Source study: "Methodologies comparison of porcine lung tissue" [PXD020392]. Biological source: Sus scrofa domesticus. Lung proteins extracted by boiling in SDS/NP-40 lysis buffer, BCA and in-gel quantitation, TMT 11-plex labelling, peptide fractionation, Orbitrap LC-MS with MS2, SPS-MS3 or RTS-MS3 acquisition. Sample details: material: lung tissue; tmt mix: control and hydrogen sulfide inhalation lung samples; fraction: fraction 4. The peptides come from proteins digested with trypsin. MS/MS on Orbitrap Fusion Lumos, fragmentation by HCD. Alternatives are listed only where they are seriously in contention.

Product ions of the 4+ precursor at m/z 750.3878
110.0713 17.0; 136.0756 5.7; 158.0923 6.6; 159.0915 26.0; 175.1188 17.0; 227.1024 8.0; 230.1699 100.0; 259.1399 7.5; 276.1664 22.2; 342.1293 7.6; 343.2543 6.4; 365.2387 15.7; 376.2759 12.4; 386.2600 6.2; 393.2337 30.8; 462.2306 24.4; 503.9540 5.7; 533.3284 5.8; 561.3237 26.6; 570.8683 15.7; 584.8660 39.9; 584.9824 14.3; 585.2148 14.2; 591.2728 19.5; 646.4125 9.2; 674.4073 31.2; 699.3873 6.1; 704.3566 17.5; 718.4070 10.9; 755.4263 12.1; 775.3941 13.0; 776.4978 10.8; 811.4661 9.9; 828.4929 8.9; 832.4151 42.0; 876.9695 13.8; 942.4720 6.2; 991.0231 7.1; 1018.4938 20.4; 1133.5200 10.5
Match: [+229.1629]-YPALHK[+229.1629]PEN[+0.9840]QDIDWGALEGETR
Certainty: probable
Monoisotopic mass: 2997.5238 Da
Precursor mass error: -0.6 ppm
Share of listed intensity explained: 90%
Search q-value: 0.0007
Observed mass: 2997.522 Da
Order not shown by the fragments: P2-A3, P7-N9, Q10-D11, G19-E20
Fragment matches:
- 110.0713: imm H
- 136.0756: imm Y
- 158.0923: y1-NH3
- 159.0915: imm W
- 175.1188: y1
- 227.1024: int(PE)
- 230.1699: tag ion
- 259.1399: y2-NH3
- 276.1664: y2
- 342.1293: int(PEN[+0.9840])
- 365.2387: a1
- 393.2337: b1
- 462.2306: y4
- 503.9540: b9+++
- 533.3284: a3
- 561.3237: b3
- 584.8660: b6++
- 584.9824: b11+++
- 585.2148: int(PEN[+0.9840]QD)
- 591.2728: y5
- 646.4125: a4
- 674.4073: b4
- 699.3873: int(K[+229.1629]PEN[+0.9840])
- 704.3566: y6
- 755.4263: b9++
- 775.3941: y7
- 776.4978: int(PALHK[+229.1629])
- 811.4661: b5
- 832.4151: y8
- 876.9695: b11++
- 991.0231: b13++
- 1018.4938: y9
- 1133.5200: y10